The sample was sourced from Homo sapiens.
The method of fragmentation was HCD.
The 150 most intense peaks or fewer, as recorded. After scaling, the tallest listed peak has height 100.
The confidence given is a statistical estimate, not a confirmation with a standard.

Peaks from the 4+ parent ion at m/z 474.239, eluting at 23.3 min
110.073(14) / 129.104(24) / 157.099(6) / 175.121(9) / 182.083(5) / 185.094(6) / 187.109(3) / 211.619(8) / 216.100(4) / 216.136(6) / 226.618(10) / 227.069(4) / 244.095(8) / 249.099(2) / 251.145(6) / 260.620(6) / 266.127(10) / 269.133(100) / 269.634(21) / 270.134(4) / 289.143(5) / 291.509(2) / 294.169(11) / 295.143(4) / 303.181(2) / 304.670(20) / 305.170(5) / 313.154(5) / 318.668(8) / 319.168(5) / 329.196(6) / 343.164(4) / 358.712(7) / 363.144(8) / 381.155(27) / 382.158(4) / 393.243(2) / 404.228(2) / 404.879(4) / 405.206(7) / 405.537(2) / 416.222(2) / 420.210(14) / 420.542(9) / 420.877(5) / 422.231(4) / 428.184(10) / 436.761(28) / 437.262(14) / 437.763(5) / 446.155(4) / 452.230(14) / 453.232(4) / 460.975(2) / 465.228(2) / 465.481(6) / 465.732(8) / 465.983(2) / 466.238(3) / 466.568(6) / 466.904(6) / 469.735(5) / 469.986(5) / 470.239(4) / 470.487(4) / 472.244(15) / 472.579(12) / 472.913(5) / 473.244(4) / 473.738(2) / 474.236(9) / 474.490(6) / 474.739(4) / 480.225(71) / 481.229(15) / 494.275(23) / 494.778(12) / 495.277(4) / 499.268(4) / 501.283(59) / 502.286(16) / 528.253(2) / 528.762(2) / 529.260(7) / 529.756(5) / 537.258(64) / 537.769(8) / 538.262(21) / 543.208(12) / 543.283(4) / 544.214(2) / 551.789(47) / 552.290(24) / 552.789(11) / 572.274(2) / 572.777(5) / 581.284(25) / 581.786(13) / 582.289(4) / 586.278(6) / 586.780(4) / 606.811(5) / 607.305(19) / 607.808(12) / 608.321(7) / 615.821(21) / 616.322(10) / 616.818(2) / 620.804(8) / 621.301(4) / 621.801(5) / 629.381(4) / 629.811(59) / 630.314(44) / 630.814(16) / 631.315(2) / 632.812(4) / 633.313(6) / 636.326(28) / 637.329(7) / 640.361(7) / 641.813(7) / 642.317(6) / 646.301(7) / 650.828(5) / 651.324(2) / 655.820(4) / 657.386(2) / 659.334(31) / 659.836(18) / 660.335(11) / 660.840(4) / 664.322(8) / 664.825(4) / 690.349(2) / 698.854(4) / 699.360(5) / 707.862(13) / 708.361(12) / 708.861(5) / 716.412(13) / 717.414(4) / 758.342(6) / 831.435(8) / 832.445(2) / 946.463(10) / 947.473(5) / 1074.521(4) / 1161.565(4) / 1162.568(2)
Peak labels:
175.12 y1
303.18 y2
404.23 y3
501.28 y4
251.15 y4²⁺
629.38 y5
716.41 y6
358.71 y6²⁺
831.44 y7
416.22 y7²⁺
946.46 y8
1074.52 y9
537.77 y9²⁺
1161.57 y10
581.28 y10²⁺
629.81 y11²⁺
420.21 y11³⁺
294.17 b2
422.23 b3
211.62 b3²⁺
537.26 b4
269.13 b4²⁺
636.33 b5
318.67 b5²⁺
465.23 b12³⁺
528.76 y9-H2O²⁺
529.26 y9-NH3²⁺
572.27 y10-H2O²⁺
572.78 y10-NH3²⁺
620.80 y11-H2O²⁺
405.21 b3-NH3
260.62 b4-NH3²⁺
465.73 b8-H2O²⁺
469.74 prec-H2O⁴⁺
469.99 prec-NH3⁴⁺
474.24 prec⁴⁺
947.47 prec²⁺
157.10 internal PS-CO
185.09 internal PS
216.10 internal SQ
216.14 internal SK
244.10 internal QD
266.13 internal HQ
295.14 internal PSQ-H2O
313.15 internal PSQ
343.16 internal QDV
381.16 internal HQD
428.18 internal PSQD
446.16 internal SQDD
480.23 internal HQDV
543.21 internal PSQDD
110.07 imm H
269.63 b4²⁺+i
270.13 b4²⁺+2i
319.17 b5²⁺+i
382.16 internal HQD+i
420.54 y11³⁺+i
420.88 y11³⁺+2i
466.24 b8-H2O²⁺+i
470.24 prec-NH3⁴⁺+i
470.49 prec-NH3⁴⁺+2i
474.49 prec⁴⁺+i
474.74 prec⁴⁺+2i
481.23 internal HQDV+i
502.29 y4+i
529.76 y9-NH3²⁺+i
538.26 b4+i
544.21 internal PSQDD+i
581.79 y10²⁺+i
582.29 y10²⁺+2i
621.30 y11-H2O²⁺+i
621.80 y11-H2O²⁺+2i
630.31 y11²⁺+i
630.81 y11²⁺+2i
631.32 y11²⁺+3i
637.33 b5+i
717.41 y6+i
832.45 y7+i
1162.57 y10+i
Best candidate: RHQDVPSQDDSKPTQR (firm)
Modified residues: none
Molecular formula: C76H124N28O29
Theoretical neutral mass: 1892.9089 Da
Intensity explained: 61%
From protein: L-aminoadipate-semialdehyde dehydrogenase-phosphopantetheinyl transferase (AASDHPPT, Q9NRN7)
Protein positions: 252-267
Taxon: Homo sapiens
Neutral mass: 1892.927 Da
Order taken from the database: R1-H2